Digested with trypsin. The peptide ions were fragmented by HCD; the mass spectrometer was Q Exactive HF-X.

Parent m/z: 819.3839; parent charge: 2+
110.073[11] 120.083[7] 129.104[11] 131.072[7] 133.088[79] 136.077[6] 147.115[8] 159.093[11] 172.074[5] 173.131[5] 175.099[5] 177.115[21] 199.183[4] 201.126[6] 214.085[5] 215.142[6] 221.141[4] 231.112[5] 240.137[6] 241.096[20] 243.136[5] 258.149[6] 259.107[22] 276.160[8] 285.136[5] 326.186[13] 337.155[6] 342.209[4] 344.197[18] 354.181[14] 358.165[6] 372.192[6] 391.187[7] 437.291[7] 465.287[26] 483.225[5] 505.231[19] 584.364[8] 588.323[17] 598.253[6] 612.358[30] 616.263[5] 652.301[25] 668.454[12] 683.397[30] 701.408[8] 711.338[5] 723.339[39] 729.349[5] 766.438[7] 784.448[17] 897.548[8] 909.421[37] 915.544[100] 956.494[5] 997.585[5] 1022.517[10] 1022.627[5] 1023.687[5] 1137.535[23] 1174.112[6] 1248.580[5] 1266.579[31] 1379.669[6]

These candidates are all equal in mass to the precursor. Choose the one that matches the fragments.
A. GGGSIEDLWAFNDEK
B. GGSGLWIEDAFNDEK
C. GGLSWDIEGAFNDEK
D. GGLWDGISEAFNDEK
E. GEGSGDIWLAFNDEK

Which one? A, GGGSIEDLWAFNDEK. Matched b and y ions per candidate: 15 for A, 10 for B, 8 for C, 6 for D and 7 for E.

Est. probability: 0.99
Fragment annotation: 120.08 (immonium F), 129.10 (y1-H2O), 147.12 (y1), 159.09 (immonium W), 172.07 (b3), 231.11 (a4), 241.10 (b4-H2O), 258.15 (y2-H2O), 259.11 (b4), 276.16 (y2), 344.20 (a5), 354.18 (b5-H2O), 358.17 (internal IED), 372.19 (b5), 391.19 (y3), 483.23 (b6-H2O), 505.23 (y4), 598.25 (b7-H2O), 616.26 (b7), 652.30 (y5), 711.34 (b8-H2O), 723.34 (y6), 729.35 (b8), 909.42 (y7), 1137.54 (y9), 1266.58 (y10), 1379.67 (y11)